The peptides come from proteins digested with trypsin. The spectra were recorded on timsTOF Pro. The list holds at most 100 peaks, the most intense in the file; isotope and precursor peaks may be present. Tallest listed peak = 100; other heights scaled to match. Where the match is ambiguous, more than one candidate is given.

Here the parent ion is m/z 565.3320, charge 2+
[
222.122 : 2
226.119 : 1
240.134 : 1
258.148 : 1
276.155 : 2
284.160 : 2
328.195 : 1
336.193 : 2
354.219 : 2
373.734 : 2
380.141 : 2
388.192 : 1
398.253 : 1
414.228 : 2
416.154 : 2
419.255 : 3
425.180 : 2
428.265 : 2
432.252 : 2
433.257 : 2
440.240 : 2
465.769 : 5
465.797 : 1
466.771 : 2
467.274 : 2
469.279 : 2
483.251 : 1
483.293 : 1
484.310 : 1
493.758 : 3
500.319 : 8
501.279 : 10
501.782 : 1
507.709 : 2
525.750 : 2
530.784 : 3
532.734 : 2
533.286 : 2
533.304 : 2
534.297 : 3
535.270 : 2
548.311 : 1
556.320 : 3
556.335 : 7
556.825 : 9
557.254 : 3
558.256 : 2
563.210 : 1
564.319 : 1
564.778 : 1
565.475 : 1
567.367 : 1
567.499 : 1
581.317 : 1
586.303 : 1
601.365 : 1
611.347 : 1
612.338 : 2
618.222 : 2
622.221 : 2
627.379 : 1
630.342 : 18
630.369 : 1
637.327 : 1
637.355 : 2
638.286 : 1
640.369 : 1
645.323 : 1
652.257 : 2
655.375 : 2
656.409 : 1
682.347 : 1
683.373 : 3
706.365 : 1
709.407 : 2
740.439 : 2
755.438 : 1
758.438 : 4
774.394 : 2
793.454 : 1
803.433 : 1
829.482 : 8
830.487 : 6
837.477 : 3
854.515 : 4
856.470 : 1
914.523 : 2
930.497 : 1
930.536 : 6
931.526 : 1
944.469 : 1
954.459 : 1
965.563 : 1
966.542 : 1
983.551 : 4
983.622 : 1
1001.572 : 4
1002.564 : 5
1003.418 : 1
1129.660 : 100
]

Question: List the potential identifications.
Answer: KATAKPTGVEK (prob. 99%)

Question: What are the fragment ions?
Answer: p = 1129.660, y6 = 630.342, y10++ = 501.279, p-NH3++ = 556.825, y8 = 829.482, b5 = 500.319, y9 = 930.536, y8 isotope = 830.487, y9++ = 465.769, y10 = 1001.572, b9 = 854.515, b10 = 983.551, y7 = 758.438, p-H2O++ = 556.320, b9-NH3 = 837.477, b3-NH3 = 284.160, b4-H2O = 354.219, y4 = 432.252, y4-H2O = 414.228, y5 = 533.286, y7-H2O = 740.439, y2 = 276.155, y6-H2O = 612.338, y2-H2O = 258.148, b5-NH3 = 483.293, b8 = 755.438, b10-NH3 = 966.542, y10++ isotope = 501.782

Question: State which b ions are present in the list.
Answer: b5, b8, b9 and b10.

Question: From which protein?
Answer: Small-conductance mechanosensitive channel (mcsS, A0A0H3CDV2), residues 317 to 327.

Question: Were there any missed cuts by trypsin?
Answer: Yes, 1: after K1.

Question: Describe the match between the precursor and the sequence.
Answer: Compared with the calculated m/z (565.3324), the error amounts to -0.7 ppm.